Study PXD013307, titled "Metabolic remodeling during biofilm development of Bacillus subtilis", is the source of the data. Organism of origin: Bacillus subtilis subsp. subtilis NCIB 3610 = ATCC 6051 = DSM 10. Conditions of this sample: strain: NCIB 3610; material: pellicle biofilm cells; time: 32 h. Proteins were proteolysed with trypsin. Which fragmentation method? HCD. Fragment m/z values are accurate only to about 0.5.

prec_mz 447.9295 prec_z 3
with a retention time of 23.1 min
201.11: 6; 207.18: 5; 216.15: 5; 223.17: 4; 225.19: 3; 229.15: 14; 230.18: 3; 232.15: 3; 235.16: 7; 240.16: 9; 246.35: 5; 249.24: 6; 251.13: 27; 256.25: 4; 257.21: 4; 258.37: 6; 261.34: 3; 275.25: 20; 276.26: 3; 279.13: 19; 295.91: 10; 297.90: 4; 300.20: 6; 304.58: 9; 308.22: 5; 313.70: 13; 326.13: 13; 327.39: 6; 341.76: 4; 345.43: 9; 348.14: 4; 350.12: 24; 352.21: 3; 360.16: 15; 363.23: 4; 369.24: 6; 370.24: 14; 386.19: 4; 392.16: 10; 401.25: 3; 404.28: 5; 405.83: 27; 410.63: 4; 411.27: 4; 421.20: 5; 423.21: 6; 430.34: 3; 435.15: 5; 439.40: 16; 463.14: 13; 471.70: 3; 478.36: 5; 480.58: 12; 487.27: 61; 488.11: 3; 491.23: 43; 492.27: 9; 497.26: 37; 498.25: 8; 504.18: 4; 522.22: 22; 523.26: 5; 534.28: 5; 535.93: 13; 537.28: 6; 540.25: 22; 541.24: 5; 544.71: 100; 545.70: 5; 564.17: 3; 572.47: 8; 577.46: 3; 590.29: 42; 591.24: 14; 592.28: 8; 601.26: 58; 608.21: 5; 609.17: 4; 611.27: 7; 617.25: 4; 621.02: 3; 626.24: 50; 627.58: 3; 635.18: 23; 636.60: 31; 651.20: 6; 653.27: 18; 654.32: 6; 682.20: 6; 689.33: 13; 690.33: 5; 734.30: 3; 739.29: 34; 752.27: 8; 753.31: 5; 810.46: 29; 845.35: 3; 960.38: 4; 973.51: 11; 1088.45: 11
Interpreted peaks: {"275.25": "y_2", "404.28": "y_3", "491.23": "y_4", "590.29": "y_5", "689.33": "y_6", "345.43": "y_6²⁺", "577.46": "y_10²⁺", "621.02": "y_11²⁺", "326.13": "b_3", "540.25": "b_5", "653.27": "b_6", "752.27": "b_7", "534.28": "b_10²⁺", "386.19": "y_3-H2O", "421.20": "b_4-H2O", "522.22": "b_5-H2O", "295.91": "y_5²⁺ or y_8-H2O³⁺", "492.27": "y_4 13C", "523.26": "b_5-H2O 13C", "541.24": "b_5 13C", "591.24": "y_5 13C", "654.32": "b_6 13C", "690.33": "y_6 13C", "753.31": "b_7 13C"}
Candidates, best first:
* TSHITIVVSEKK, 0.99
Mods: none
Elemental formula: C59H104N16O19
Error: +0.2 ppm
Share of listed intensity explained: 24%
Backbone bonds with an ion: 9 of 11
Organism: Bacillus subtilis
Precursor neutral mass: 1340.767 Da
Stretches of unproven order: I4-T5